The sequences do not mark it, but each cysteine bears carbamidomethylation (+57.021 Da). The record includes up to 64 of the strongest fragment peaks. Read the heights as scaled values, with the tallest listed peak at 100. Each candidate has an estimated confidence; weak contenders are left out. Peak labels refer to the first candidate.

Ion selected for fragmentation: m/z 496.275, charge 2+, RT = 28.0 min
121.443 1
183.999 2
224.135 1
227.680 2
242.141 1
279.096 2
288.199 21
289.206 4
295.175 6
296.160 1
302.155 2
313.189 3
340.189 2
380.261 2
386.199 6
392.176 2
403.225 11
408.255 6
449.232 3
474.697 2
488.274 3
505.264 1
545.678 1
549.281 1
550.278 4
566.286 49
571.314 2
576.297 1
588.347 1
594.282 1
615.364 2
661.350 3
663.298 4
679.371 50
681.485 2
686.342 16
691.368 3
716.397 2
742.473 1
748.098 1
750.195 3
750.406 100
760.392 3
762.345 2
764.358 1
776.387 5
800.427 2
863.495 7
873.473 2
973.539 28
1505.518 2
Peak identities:
b2-H2O	224.135
int(YD)	279.096
y2	288.199
b3-H2O	295.175
b3-NH3	296.160
b3	313.189
y5 2+	340.189
y3-NH3	386.199
int(LYD)	392.176
y3	403.225
b4-H2O	408.255
int(LYDI)	505.264
y4	566.286
b5-H2O	571.314
y5	679.371
b6-H2O	686.342
y6	750.406
y7	863.495
Likeliest peptide: QLALYDIR [0.99]
Mods: none
Calculated monoisotopic mass: 990.5498 Da
Intensity explained: 75%
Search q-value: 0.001
Source protein: Malate dehydrogenase (PDIGIT_LOCUS4248, A0A9W4UA77)
Position in protein: 51-58
Residues the ladder does not order: I7-R8

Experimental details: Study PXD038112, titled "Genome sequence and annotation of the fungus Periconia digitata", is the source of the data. This sample is of Periconia digitata origin. The enzyme used for digestion was trypsin. The data come from timsTOF Pro.